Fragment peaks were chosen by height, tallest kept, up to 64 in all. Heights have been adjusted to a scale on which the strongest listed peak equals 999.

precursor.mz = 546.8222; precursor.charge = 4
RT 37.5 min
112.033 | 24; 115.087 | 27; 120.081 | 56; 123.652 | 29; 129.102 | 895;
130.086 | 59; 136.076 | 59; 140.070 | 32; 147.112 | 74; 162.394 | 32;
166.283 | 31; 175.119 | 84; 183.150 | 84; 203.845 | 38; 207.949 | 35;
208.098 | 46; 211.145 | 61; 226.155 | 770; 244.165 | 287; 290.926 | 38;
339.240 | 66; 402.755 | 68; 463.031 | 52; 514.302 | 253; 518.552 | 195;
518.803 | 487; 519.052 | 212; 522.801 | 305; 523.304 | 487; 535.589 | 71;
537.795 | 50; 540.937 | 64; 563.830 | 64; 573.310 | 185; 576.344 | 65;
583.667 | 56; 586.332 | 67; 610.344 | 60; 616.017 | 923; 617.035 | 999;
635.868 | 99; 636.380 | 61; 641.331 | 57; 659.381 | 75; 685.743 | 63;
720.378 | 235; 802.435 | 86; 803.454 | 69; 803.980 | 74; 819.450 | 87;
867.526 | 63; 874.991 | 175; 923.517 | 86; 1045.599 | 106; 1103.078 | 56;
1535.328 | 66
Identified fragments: 616.017: y18^3+; 522.801: y10^2+; 720.378: y7; 518.552: y20^4+; 573.310: y6; 874.991: y17^2+; 819.450: y8; 923.517: y18^2+; 183.150: a2; 175.119: y1; 586.332: PKVFN internal; 339.240: b3; 211.145: b2; 583.667: y17^3+; 120.081: immonium F
Plausible peptides:
  LPKPPVGPKPEPKVFNGGLGR (confidence 90%)
Modified residues: none; Molecular formula: C102H166N28O25; Calculated monoisotopic mass: 2183.2579 Da; Precursor error: +0.8 ppm; Organism: Homo sapiens; Observed mass: 2183.260 Da; Stretches of unproven order: P5-E11, P12-K13, N16-G20

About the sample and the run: The sample originates from Homo sapiens. Protease: trypsin. Method used for fragmentation: HCD.